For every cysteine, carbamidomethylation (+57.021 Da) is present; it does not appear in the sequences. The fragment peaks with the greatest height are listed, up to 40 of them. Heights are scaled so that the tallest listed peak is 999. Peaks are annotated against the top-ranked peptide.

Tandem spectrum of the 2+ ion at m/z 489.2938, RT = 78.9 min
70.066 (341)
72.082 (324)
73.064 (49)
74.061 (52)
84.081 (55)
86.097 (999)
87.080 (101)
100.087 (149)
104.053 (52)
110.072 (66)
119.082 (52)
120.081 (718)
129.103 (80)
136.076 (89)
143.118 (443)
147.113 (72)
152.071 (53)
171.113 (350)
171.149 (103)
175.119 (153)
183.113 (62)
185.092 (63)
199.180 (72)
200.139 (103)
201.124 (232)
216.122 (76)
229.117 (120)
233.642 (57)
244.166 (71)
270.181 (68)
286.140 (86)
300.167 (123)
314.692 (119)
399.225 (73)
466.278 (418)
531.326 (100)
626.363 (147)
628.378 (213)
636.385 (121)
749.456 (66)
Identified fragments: 70.066 -> imm(P), 86.097 -> imm(L/I), 175.119 -> y1, 201.124 -> a2, 229.117 -> b2, 233.642 -> y4++, 286.140 -> int(DIG), 399.225 -> b4, 466.278 -> y4, 636.385 -> y6, 749.456 -> y7
Call: IDIGLPPPR
ID confidence: secure, 99%
Mods: none | Precursor error: +2.5 ppm | Cleavages seen: 5 of 8 | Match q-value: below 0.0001 | Protein match: Large ribosomal subunit protein mL38 (Mrpl38, Q8K2M0) | Position in protein: 88-96 | Protein's organism: Mus musculus

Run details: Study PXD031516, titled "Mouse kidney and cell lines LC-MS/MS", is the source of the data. The material is from Mus musculus. Experimental condition: genotype: wild type. Digestion enzyme: trypsin. Fragmentation was carried out by HCD.